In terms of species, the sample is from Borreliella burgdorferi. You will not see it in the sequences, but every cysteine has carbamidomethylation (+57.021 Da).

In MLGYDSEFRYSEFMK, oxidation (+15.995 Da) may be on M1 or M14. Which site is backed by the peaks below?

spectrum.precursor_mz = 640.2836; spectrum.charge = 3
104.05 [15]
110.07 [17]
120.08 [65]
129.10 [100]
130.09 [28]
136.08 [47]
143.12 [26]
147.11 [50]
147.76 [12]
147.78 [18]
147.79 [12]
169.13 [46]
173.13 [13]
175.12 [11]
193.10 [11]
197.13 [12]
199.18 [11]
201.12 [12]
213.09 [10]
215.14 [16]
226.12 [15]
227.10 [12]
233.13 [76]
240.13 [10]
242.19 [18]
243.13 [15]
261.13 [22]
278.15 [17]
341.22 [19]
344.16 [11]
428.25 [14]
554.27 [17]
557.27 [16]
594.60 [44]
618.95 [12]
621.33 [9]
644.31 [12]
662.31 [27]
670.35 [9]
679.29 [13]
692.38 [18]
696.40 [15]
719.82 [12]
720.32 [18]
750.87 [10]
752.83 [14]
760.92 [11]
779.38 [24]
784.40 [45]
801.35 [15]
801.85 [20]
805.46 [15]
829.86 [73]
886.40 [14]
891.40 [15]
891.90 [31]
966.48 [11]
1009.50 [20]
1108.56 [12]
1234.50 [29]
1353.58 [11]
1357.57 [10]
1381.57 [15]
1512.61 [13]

The site turns out to be M1: M(+15.99)LGYDSEFRYSEFMK. On the basis of b2 at 261.13, y10 2+ at 662.31 and y13 2+ at 829.86, the site that fits is M1, not M14.

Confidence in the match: 99%
Assigned peaks: 129.10 = y1-H2O, 233.13 = a2, 829.86 = y13 2+, 120.08 = Imm-F, 147.11 = y1, 136.08 = Imm-Y, 130.09 = y1-NH3, 662.31 = y10 2+, 261.13 = b2, 801.85 = y12 2+ isotope, 720.32 = y11 2+ isotope, 554.27 = y4, 278.15 = y2, 801.35 = y12 2+, 104.05 = Imm-M, 886.40 = y14 2+, 618.95 = precursor-CH4SO 3+, 719.82 = y11 2+, 197.13 = b2-CH4SO